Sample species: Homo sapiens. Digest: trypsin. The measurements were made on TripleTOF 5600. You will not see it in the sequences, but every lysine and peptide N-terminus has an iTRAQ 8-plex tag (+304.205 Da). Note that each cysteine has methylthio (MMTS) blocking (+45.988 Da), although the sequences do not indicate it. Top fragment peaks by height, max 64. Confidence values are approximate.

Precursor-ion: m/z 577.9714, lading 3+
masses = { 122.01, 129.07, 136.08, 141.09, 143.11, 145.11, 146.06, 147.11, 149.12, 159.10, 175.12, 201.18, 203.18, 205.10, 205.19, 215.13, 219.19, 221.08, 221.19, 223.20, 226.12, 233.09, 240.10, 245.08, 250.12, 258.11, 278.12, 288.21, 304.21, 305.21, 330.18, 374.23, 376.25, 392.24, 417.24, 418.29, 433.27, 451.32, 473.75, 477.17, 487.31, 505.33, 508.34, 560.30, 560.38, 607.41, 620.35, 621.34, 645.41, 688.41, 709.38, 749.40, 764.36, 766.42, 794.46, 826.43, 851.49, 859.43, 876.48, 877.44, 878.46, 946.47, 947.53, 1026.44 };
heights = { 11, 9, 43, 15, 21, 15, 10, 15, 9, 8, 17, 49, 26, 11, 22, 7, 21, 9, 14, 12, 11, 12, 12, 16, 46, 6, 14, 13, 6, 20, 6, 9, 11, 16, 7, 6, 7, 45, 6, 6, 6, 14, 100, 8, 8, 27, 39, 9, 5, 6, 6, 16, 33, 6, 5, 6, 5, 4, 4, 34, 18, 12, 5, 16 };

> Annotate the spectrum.
y(1)+ = 451.32, y(2)+ = 508.34, y(3)+ = 607.41, y(3)++ = 304.21, b(1)+ = 392.24, b(2)+ = 505.33, b(3)+ = 620.35, b(4)+ = 749.40, b(5)+ = 877.44, b(6)+ = 1026.44, b(2)-H2O+ = 487.31, tag ion = 305.21

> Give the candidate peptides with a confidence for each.
1. SLDEQCVVGK: 0.90

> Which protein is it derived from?
Phospholipid scramblase 1 (PLSCR1, O15162), residues 249 to 258.

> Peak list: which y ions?
y1, y2 and y3.

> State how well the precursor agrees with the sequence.
Calculation gives m/z 577.9792, hence an error of -13.4 ppm.

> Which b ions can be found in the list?
b1, b2, b3, b4, b5 and b6.